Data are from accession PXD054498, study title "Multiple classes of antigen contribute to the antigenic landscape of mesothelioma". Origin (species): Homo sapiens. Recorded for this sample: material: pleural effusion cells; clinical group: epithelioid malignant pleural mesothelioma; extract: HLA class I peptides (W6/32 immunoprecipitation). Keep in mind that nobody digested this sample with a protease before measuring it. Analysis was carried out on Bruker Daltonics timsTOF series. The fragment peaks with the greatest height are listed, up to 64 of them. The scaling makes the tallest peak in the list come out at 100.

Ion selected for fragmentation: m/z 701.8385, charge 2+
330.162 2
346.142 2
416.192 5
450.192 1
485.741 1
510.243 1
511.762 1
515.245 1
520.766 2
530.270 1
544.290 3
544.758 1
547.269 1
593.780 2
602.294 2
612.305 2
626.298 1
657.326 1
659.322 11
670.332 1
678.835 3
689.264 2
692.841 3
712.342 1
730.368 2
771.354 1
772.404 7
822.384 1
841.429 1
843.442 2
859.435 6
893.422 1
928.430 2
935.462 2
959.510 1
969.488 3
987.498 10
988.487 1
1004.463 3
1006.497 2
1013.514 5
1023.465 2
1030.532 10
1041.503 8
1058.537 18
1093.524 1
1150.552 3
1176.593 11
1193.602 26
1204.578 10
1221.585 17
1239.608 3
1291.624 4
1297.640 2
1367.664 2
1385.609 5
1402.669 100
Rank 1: RQMKDISQAYY - 99%
Mods: none
Chemical formula: C61H95N17O19S
Intensity explained: 77%
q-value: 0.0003
Source protein: Annexin A3 (ANXA3, P12429)
Location: 123-133
Species: Homo sapiens
Neutral mass: 1401.662 Da
Order not shown by the fragments: R1-M3
Interpreted peaks: b5++ (330.162) | b3 (416.192) | internal-SQAY (450.192) | b8-NH3++ (485.741) | b9-H2O++ (520.766) | b4 (544.290) | b10-H2O++ (602.294) | b5 (659.322) | parent-H2O++ (692.841) | b6 (772.404) | b7-H2O (841.429) | b7 (859.435) | a8 (959.510) | b8-H2O (969.488) | b8 (987.498) | b8 M+1 (988.487) | a9 (1030.532) | b9-NH3 (1041.503) | b9 (1058.537) | a10 (1193.602) | b10-NH3 (1204.578) | b10 (1221.585) | parent (1402.669)